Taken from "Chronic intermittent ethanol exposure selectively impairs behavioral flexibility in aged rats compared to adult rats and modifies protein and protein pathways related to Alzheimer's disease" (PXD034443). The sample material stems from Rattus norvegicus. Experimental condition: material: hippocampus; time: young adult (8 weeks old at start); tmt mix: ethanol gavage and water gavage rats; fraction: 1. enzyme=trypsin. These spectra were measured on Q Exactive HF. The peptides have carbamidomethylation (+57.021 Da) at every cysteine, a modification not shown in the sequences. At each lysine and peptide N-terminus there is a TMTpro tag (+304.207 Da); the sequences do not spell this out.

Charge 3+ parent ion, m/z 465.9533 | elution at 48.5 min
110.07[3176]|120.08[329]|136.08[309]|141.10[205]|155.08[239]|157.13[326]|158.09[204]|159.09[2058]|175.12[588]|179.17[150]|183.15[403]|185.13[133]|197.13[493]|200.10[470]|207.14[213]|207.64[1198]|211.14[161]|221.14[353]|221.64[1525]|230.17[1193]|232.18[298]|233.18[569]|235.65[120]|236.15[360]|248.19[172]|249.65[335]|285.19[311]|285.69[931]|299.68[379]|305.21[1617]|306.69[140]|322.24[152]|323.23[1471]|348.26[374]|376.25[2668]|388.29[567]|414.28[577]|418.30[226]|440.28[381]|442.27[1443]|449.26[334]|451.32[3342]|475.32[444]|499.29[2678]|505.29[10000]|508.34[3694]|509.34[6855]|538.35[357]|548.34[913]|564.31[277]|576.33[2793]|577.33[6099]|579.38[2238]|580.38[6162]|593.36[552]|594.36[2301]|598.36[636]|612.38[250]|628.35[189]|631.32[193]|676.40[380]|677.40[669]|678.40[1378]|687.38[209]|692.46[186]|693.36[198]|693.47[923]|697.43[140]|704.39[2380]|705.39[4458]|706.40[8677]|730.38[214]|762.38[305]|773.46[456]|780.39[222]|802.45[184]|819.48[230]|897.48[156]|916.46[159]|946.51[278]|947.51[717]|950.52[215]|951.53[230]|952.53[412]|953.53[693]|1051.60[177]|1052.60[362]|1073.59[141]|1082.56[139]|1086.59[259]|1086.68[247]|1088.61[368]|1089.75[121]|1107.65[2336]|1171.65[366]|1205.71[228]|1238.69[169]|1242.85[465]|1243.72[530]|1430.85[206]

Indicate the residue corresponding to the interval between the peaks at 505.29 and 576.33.
The spacing comes out at 71.04. That corresponds to alanine (A), residue mass 71.04.

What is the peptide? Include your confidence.
AEAQIAGK (prob. 0.99)

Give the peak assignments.
305.21 cleaved tag
348.26 a1
376.25 b1
451.32 y1
505.29 b2
508.34 y2
548.34 a3
576.33 b3
579.38 y3
676.40 a4
692.46 y4
704.39 b4

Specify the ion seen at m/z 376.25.
At m/z 376.25: b1, corresponding to the first residue (A), charge 1+.